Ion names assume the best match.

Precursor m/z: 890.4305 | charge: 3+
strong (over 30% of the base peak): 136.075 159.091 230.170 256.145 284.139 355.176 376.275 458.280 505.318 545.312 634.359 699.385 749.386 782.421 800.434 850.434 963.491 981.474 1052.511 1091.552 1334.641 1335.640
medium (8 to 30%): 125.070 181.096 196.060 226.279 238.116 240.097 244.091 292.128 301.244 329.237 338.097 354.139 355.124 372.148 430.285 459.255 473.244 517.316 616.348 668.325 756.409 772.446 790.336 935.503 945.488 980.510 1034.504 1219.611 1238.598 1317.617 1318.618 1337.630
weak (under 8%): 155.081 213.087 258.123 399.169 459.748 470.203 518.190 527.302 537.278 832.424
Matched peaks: {"376.275": "y1", "505.318": "y2", "634.359": "y3", "749.386": "y4", "850.434": "y5", "981.474": "y6", "1052.511": "y7", "1238.598": "y8", "1335.640": "y9", "668.325": "y9^2", "329.237": "b1", "458.280": "b2", "545.312": "b3", "699.385": "b5", "800.434": "b6", "963.491": "b7", "1091.552": "b8", "1219.611": "b9", "1334.641": "b10", "616.348": "y3-18", "832.424": "y5-18", "1034.504": "y7-18", "1318.618": "y9-17", "527.302": "b3-18", "782.421": "b6-18", "945.488": "b7-18", "1317.617": "b10-17", "301.244": "a1", "430.285": "a2", "517.316": "a3", "935.503": "a7", "155.081": "int. PG", "213.087": "int. DP", "244.091": "int. QD", "256.145": "int. PW-28", "258.123": "int. WA", "284.139": "int. PW", "292.128": "int. YQ", "355.176": "int. PWA", "372.148": "int. QQD", "470.203": "int. DPWA", "136.075": "immonium Y", "159.091": "immonium W", "230.170": "whole tag"}
First choice: (tmt)-VESPGTYQQDPWAMTDEEK(tmt)
Reliability: 99%
Chemical formula: C111[13C]8H179N25[15N]2O40S; Error: -1.3 ppm; Bond coverage: 17 of 18; Precursor neutral mass: 2668.270 Da; Order taken from the database: P4-G5

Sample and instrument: The sample analysed here came from Homo sapiens. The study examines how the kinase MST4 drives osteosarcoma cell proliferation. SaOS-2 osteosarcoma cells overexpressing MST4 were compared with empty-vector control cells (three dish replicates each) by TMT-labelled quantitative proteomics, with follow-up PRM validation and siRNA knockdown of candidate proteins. Sample conditions: strain: SaOS-2; material: osteosarcoma cells; tmt mix: MST4 overexpression and empty vector control, three replicates each. Digest: trypsin. Which instrument and fragmentation? Orbitrap Fusion and HCD.